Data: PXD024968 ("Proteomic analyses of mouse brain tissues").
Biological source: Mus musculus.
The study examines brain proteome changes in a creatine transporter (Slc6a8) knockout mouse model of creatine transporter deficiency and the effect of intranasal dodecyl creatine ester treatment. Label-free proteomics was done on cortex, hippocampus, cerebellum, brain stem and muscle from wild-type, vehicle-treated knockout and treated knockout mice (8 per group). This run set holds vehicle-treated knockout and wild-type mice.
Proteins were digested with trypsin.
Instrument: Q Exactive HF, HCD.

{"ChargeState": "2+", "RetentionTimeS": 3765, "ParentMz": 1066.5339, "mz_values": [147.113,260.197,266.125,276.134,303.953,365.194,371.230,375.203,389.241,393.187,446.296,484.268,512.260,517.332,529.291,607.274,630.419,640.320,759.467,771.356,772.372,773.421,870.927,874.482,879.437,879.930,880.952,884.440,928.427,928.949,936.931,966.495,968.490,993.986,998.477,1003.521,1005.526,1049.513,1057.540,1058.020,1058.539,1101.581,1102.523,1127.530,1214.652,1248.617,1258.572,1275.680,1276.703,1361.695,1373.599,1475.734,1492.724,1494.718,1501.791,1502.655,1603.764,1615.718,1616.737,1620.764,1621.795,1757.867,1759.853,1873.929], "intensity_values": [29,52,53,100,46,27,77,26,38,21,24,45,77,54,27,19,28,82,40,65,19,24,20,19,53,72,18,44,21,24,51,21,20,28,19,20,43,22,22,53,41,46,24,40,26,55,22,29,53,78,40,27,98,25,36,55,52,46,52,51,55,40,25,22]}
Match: FQVHQMLNEMDELKELK, probability 0.99
Mods: none
Formula: C93H150N24O29S2
Calculated monoisotopic mass: 2131.0442 Da
Mass error: +4.2 ppm
Intensity explained: 67%
Cleavages seen: 15 of 16
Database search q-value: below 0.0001
Source protein: AMP deaminase 1 (Ampd1, Q3V1D3)
Position in protein: 269-285
Order taken from the database: F1-Q2
Annotated peaks: 147.113 -> y1; 260.197 -> y2; 266.125 -> HQ internal; 276.134 -> b2; 365.194 -> QVH internal; 371.230 -> y3-H2O; 375.203 -> b3; 389.241 -> y3; 484.268 -> a4; 512.260 -> b4; 517.332 -> y4; 630.419 -> y5; 640.320 -> b5; 759.467 -> y6; 771.356 -> b6; 870.927 -> y14-NH3++; 874.482 -> y7; 879.437 -> y14++; 884.440 -> b7; 928.427 -> b15-NH3++; 928.949 -> y15++; 936.931 -> b15++; 998.477 -> b8; 1005.526 -> y8; 1057.540 -> prec-H2O++; 1058.020 -> prec-NH3++; 1127.530 -> b9; 1248.617 -> y10; 1258.572 -> b10; 1361.695 -> y11; 1373.599 -> b11; 1475.734 -> y12-NH3; 1492.724 -> y12; 1502.655 -> b12; 1603.764 -> y13-NH3; 1615.718 -> b13; 1757.867 -> y14